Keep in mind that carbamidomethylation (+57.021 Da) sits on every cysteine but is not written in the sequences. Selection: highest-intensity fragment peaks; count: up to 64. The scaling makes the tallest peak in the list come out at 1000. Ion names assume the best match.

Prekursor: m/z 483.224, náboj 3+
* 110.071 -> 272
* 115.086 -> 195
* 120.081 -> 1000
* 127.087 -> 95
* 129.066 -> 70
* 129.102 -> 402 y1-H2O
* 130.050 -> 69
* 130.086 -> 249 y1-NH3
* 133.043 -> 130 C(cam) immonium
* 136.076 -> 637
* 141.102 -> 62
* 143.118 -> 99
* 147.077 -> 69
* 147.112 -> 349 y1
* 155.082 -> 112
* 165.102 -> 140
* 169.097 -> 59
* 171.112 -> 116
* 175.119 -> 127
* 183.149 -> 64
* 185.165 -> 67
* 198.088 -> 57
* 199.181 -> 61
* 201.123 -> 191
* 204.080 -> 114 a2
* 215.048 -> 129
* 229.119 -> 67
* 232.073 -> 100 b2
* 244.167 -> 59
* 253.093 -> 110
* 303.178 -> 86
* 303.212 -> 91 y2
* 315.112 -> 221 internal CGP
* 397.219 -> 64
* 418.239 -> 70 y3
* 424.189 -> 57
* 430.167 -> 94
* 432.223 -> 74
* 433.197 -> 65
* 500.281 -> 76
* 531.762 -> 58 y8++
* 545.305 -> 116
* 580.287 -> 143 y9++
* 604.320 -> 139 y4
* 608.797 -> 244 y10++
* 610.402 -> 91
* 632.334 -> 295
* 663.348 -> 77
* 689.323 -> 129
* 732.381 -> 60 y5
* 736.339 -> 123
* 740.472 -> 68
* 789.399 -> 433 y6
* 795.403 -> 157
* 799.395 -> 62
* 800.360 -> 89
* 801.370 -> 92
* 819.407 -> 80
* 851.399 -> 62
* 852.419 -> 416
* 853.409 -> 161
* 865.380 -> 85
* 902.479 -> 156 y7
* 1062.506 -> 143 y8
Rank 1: ACGPCIGQWDRK
P(correct): 99%
Could also be: nothing close
Modifications: only the fixed ones; Monoisotopic mass: 1446.6496 Da; Intensity explained: 32%; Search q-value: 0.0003; Specificity: one end was not made by the enzyme; Order taken from the database: A1-C2

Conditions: Species listed for the study: Homo sapiens and Mus musculus. Sample conditions: strain: C57BL/6; material: cerebellum; genotype: Sacs knockout; extract: whole tissue lysate (8 M urea); method: Orbitrap Exploris 480. Proteins were proteolysed with trypsin. Precursors were fragmented using HCD.